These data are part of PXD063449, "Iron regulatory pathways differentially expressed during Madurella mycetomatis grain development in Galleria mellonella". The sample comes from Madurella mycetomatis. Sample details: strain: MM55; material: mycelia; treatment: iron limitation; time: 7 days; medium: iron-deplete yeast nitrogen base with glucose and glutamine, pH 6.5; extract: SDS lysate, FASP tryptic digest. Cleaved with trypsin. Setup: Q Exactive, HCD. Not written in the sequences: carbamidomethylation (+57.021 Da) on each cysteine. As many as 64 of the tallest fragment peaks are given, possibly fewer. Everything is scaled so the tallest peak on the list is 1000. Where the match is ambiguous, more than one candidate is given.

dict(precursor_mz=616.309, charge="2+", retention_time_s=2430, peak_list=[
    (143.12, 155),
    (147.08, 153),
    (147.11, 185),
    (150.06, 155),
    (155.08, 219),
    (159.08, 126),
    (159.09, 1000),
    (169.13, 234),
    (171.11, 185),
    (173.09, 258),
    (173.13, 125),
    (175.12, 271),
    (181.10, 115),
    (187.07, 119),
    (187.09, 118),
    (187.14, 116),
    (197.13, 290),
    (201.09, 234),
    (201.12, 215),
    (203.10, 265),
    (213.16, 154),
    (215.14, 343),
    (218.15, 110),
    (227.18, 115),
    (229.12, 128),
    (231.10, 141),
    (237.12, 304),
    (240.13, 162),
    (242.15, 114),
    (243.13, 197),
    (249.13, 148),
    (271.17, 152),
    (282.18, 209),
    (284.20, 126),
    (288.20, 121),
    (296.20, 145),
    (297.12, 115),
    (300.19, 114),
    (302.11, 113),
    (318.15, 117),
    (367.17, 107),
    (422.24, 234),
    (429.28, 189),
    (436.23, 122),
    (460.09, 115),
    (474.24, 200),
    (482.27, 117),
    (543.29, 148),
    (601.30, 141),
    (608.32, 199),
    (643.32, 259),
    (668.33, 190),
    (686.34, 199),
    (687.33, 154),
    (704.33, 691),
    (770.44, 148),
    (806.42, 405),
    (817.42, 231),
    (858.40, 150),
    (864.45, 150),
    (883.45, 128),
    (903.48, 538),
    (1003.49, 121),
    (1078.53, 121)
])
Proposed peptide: AEQPPTWFGAK
Probability: 99%
Modifications: none
Elemental formula: C58H82N14O16
Matched intensity: 27%
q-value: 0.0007
Protein match: MAP kinase kinase kinase (MMYC01_206116, A0A175W088)
Species: Madurella mycetomatis
Measured neutral mass: 1230.603 Da
Interpreted peaks: 147.11 y1; 218.15 y2; 422.24 y4; 608.32 y5; 806.42 y7; 903.48 y8; 201.09 b2; 201.12 y2-NH3; 173.09 a2; 159.09 Imm-W